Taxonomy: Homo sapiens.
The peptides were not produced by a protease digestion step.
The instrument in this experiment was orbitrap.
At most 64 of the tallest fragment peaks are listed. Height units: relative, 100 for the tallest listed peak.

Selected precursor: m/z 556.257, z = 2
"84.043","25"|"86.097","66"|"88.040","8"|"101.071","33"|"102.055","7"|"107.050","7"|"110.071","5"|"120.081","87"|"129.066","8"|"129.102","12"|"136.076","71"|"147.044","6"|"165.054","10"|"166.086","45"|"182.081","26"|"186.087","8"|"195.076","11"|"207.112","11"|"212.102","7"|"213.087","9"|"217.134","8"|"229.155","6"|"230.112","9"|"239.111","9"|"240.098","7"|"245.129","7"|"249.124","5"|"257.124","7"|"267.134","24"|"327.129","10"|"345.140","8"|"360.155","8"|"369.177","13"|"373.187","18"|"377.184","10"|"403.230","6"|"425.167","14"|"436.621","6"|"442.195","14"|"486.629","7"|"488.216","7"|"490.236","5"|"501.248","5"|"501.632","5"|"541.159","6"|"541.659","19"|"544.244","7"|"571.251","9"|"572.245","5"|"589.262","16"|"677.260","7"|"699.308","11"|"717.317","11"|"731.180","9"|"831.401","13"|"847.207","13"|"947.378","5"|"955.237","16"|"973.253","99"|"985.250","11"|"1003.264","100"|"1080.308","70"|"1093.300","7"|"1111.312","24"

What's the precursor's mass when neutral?
1110.499 Da, which is the difference m/z − 1.00728 multiplied by 2.

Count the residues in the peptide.
A total of 9 residues.

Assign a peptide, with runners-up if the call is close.
1. QTDPFQQTF (prob. 99%)

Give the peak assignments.
166.09 -> y1; 267.13 -> y2; 230.11 -> b2; 345.14 -> b3; 442.20 -> b4; 589.26 -> b5; 717.32 -> b6; 249.12 -> y2-H2O; 377.18 -> y3-H2O; 212.10 -> b2-H2O; 213.09 -> b2-NH3; 327.13 -> b3-H2O; 425.17 -> b4-NH3; 571.25 -> b5-H2O; 699.31 -> b6-H2O; 101.07 -> a1; 360.16 -> internal-DPF; 373.19 -> internal-PFQ; 488.22 -> internal-DPFQ; 501.25 -> internal-PFQQ; 84.04 -> immonium Q-NH3; 88.04 -> immonium D; 120.08 -> immonium F

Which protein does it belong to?
Homeodomain-interacting protein kinase 1 (HIPK1, Q86Z02), residues 644 to 652.